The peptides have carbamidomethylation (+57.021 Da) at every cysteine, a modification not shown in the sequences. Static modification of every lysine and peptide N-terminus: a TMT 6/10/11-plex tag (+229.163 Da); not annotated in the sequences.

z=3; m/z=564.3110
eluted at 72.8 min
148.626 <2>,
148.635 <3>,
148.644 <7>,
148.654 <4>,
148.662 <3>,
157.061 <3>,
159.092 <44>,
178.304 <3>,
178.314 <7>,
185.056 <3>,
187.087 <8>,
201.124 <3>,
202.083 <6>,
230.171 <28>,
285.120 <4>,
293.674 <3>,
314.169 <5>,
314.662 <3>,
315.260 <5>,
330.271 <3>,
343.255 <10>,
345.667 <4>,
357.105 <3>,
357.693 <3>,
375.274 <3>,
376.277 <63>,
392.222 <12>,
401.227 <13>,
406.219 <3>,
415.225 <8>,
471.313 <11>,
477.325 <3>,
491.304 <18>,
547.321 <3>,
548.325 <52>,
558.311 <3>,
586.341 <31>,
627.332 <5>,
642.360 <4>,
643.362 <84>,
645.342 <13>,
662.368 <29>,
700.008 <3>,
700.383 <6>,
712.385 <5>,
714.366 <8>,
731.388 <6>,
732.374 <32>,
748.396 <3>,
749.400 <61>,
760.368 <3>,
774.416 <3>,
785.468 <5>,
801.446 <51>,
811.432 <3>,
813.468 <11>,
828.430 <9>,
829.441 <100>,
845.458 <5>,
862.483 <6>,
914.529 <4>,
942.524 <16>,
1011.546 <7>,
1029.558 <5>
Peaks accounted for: [(376.277, "y1"), (491.304, "y2"), (548.325, "y3"), (662.368, "y4"), (749.400, "y5"), (862.483, "y6"), (343.255, "b1"), (471.313, "b2"), (586.341, "b3"), (643.362, "b4"), (829.441, "b5"), (942.524, "b6"), (1029.558, "b7"), (645.342, "y4-NH3"), (731.388, "y5-H2O"), (732.374, "y5-NH3"), (845.458, "y6-NH3"), (811.432, "b5-H2O"), (1011.546, "b7-H2O"), (315.260, "a1"), (801.446, "a5"), (914.529, "a6"), (558.311, "parent-H2O³⁺"), (201.124, "internal LS"), (202.083, "internal SN"), (159.092, "imm W"), (230.171, "tag ion")]
Sequence: LQDGWLSNGDK (secure)
Error: +1.2 ppm | Explained intensity: 80% | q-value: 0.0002 | Source protein: Peptidyl-prolyl cis-trans isomerase (At1g26550, A0A178WE75) | Protein positions: 63-73 | Neutral mass: 1689.911 Da | Order not shown by the fragments: none

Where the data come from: This one is from Arabidopsis thaliana. The study asks how the phytochromobilin synthase gene HY2 takes part in the salt stress response of Arabidopsis. Seedlings of wild type (Col-4) and the hy2 mutant were treated with 200 mM NaCl or water (mock) for 5 h. Proteins were compared by TMT6-labelled quantitative proteomics with peptide pre-fractionation. The sample: strain: Col-4; material: seedlings; genotype: wild type; medium: half-strength Murashige and Skoog, 1% sucrose, agar; fraction: 5. The protein sample was treated with trypsin for digestion. Note that the data were acquired on Orbitrap Fusion Lumos with HCD fragmentation.